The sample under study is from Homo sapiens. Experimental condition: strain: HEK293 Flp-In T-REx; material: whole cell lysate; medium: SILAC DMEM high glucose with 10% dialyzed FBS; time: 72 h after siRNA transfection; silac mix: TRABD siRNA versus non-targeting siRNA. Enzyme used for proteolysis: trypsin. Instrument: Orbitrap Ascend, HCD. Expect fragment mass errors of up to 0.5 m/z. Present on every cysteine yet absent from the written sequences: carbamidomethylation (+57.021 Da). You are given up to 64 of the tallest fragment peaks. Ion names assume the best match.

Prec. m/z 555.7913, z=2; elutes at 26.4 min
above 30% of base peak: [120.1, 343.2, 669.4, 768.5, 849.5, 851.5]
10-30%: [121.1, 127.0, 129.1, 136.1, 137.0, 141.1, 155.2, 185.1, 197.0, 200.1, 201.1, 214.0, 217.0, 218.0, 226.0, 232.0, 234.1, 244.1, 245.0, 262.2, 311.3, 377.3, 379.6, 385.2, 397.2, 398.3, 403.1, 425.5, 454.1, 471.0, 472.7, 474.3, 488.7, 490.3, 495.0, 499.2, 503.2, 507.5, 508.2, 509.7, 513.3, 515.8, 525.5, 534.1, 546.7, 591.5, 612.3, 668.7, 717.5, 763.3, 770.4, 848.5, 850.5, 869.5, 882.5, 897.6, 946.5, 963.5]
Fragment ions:
185.1 y1
343.2 b3
398.3 y3
499.2 b5
513.3 y4
546.7 precursor-H2O²⁺
612.3 y5
669.4 y6
768.5 y7
897.6 y8
Top candidate: VNEVGVDVNR[Label:13C(6)15N(4)] (confidence 99%)
Chemical formula: C39[13C]6H77N11[15N]4O17
Error: -2.2 ppm
Matched intensity: 25%
Backbone bonds with an ion: 7 of 9
Protein: Transcription elongation factor SPT6 (SUPT6H, Q7KZ85)
Observed mass: 1109.568 Da